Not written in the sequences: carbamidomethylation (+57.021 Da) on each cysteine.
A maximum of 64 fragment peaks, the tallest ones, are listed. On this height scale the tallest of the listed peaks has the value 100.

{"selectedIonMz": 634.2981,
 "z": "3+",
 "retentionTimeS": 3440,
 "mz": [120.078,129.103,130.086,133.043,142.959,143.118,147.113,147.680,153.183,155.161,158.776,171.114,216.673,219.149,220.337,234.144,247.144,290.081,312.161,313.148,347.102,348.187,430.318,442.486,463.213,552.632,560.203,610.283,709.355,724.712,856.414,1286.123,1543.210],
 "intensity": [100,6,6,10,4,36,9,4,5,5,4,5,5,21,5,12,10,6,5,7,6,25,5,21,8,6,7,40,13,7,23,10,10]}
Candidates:
1) GICEGPSSSAVFVFDNSK: high, 90%
Modified residues: only the fixed ones | Molecular formula: C82H125N21O29S | Cleavages seen: 8 of 17 | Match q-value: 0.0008 | Measured neutral mass: 1899.872 Da | Order not fixed by the main ion series: G1-I2, C3-V11
Peak identities:
- imm(F), 120.078
- y(5), 610.283
- a(2), 143.118
- y(3), 348.187
- y(7), 856.414
- internal VF-CO, 219.149
- y(6), 709.355
- y(2), 234.144
- internal VF, 247.144
- imm(C(cam)), 133.043
- y(1), 147.113
- y(4), 463.213
- internal CEG, 347.102
- internal CE, 290.081
- y(1)-H2O, 129.103
- y(1)-NH3, 130.086
- b(2), 171.114

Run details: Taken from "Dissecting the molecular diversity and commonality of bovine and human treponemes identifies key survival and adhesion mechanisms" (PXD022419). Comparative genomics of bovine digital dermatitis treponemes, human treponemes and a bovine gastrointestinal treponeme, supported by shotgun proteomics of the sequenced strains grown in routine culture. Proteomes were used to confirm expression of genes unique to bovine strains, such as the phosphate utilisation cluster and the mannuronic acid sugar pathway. Recorded for this sample: material: cell pellet. The protease here was trypsin. For these measurements the instrument was Q Exactive.